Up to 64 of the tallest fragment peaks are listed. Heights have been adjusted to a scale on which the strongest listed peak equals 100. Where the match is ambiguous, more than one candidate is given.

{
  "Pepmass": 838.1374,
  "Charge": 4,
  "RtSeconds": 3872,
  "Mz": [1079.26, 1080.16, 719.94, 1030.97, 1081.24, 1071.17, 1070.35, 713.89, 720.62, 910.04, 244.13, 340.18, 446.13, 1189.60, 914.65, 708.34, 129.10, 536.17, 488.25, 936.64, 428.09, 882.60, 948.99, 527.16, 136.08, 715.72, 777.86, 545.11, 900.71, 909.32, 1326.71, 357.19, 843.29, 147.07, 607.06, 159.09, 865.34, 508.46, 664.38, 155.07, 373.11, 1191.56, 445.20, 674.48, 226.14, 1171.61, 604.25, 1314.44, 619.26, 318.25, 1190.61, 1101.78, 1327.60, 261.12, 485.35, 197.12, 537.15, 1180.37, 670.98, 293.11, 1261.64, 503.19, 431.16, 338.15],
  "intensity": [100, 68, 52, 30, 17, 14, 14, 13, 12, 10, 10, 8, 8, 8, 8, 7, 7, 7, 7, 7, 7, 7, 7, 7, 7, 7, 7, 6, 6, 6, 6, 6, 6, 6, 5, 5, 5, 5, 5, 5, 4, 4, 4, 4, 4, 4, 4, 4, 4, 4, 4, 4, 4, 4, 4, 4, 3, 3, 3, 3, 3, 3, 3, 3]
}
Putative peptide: SGN[Deamidated]ADVYENEIPGGQYTNLHFQAHSMGLGNK (prob. 85%)
Mods: deamidation on N3
Elemental formula: C144H213N41O50S
Precursor error: +3.0 ppm
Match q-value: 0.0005
Observed mass: 3348.520 Da
Residues the ladder does not order: S1-D5, V6-Y7, E8-I11, P12-N18, F21-S25
Peak assignments: y20++ 1079.26, y20+++ 719.94, y19++ or y28+++ 1030.97, y20-H2O++ or y20-NH3++ 1070.35, y20-H2O+++ 713.89, y13++ 720.62, y2-NH3+ 244.13, b5+ 446.13, y11+ 1189.60, b7+ 708.34, y1-H2O+ 129.10, y5+ 488.25, b5-H2O+ 428.09, b6-H2O+ 527.16, Imm-Y 136.08, y12+ 1326.71, y1+ 147.07, y11-H2O+ 1171.61, y6+ 619.26, y3+ 318.25, y11+ isotope 1190.61, y12+ isotope 1327.60, y2+ 261.12, y4+ 431.16

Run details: Material from Xenopus laevis was analysed. Experimental condition: material: egg extract; extract: biotinylated H3.3 N-terminal tail peptide pull-down, streptavidin beads. Protease: trypsin. Fragmentation by HCD; spectra measured on Orbitrap Fusion. Fragments were measured at unit resolution, so match them within 0.5 m/z.